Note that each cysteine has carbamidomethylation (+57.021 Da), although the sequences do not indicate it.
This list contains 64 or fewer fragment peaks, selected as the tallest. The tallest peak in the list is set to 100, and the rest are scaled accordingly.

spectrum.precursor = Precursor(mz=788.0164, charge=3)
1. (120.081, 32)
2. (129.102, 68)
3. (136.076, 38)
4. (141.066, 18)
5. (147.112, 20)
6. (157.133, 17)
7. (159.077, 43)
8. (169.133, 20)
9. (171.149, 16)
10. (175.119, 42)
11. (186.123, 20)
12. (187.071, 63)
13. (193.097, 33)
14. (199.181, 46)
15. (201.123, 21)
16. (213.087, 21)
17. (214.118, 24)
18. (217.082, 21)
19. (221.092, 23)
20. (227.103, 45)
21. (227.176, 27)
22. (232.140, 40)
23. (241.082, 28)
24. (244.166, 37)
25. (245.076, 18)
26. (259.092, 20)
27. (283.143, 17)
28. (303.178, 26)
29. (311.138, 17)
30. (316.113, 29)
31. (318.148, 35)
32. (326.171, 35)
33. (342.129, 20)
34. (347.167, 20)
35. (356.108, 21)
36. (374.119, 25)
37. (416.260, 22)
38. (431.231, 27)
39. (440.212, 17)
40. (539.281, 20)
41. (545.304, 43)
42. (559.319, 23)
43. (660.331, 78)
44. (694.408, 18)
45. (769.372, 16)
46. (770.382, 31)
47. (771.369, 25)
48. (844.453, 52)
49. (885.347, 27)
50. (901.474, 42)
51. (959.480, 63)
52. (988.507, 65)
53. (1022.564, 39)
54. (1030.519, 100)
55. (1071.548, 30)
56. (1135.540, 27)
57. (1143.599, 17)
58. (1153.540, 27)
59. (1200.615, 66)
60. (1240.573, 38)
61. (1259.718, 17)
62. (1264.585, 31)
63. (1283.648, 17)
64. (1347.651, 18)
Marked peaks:
- y_1 +R, 175.119
- y_2 +Q, 303.178
- y_3 +I, 416.260
- y_4 +E, 545.304
- y_5 +D, 660.331
- y_7 +LQ, 901.474
- y_8 +S, 988.507
- y_9 +M[Oxidation], 1135.540
- y_10 +E, 1264.585
- b_2 +GE, 187.071
- b_3 +E, 316.113
- b_8, 885.347
- y_6-H2O, 770.382
- y_6-NH3, 771.369
- y_9-CH4SO, 1071.548
- a_2, 159.077
- int PEV, 326.171
- int EDP, 342.129
- int EED-H2O, 356.108
- int EED, 374.119
- int PEVN, 440.212
- int PEVNV, 539.281
Proposed peptide: GEEEDPEVNVEM[Oxidation]SLQDEIQR
Match confidence: secure
Modifications: oxidation on M12 | Monoisotopic mass: 2361.0278 Da | Precursor error: -0.2 ppm | Bond coverage: 12 of 19 | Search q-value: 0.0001 | Protein: WD repeat-containing protein 3 (WDR3, Q9UNX4) | Position in protein: 336-355 | Measured neutral mass: 2361.027 Da | Residues whose order the peaks leave open: G1-E2, E4-V8, N9-V10, L14-Q15

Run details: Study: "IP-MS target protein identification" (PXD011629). Sample conditions: material: SDS-PAGE gel band of immunoprecipitate; treatment: immunoprecipitation with monoclonal antibody; extract: antibody pull-down, in-gel digest. Proteins were digested with trypsin. Fragmentation | HCD.